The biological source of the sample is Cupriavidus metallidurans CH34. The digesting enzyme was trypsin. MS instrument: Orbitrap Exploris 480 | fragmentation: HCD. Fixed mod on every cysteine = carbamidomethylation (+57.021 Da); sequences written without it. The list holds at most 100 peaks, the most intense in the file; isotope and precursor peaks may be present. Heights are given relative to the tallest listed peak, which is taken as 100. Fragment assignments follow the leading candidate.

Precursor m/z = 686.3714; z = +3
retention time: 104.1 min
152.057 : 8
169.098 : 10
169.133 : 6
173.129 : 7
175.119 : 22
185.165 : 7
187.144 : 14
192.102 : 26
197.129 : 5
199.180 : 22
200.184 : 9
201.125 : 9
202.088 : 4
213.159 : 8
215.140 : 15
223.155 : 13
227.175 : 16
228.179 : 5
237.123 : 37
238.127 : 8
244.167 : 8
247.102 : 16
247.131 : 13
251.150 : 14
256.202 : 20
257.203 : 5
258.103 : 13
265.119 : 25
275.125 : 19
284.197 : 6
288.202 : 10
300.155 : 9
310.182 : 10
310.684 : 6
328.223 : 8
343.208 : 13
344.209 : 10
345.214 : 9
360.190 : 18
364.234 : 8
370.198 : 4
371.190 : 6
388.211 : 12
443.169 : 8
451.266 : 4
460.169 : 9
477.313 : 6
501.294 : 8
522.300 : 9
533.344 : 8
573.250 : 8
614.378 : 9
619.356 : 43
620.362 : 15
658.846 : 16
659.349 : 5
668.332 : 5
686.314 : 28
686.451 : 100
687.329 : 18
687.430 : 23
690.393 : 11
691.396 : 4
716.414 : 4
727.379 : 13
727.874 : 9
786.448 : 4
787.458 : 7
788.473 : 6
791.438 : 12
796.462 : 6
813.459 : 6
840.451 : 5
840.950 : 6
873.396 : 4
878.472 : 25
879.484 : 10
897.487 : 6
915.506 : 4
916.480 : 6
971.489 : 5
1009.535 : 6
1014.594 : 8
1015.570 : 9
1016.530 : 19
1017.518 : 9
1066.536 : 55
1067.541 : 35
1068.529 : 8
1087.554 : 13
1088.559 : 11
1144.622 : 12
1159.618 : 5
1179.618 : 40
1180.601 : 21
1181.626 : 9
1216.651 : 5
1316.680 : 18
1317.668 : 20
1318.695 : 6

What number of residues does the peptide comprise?
Residue count: 18.

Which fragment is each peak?
175.119 = y1 +R, 451.266 = y3 +LY, 522.300 = y4 +A, 619.356 = y5 +P, 310.182 = y5++, 690.393 = y6 +A, 791.438 = y7 +T, 1066.536 = y10 +GMS, 1316.680 = y12 +HI, 658.846 = y12++, 727.379 = y13++ +H, 840.451 = y15++ +LI, 265.119 = b2 +YT, 878.472 = b7, 1179.618 = b10 +IGM, 360.190 = b3-H2O, 237.123 = a2, 328.223 = int TIL, 364.234 = int LIH, 388.211 = int IHH, 501.294 = int LIHH, 238.127 = a2 M+1, 310.684 = y5++ M+1, 620.362 = y5 M+1, 659.349 = y12++ M+1, 691.396 = y6 M+1, 727.874 = y13++ M+1, 840.950 = y15++ M+1, 879.484 = b7 M+1, 1067.541 = y10 M+1

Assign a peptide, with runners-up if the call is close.
YTILIHHIGMSTAPALYR
ID confidence: high

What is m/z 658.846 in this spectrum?
m/z: 658.846 | Ion: y12++ | Description: the last 12 residues (HIGMSTAPALYR), charge 2+

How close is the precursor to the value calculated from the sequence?
The theoretical value, m/z 686.3715, yields a relative error of -0.2 ppm.

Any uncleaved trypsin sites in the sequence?
No.

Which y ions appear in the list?
y1, y3, y4, y5, y6, y7, y10, y12, y13 and y15.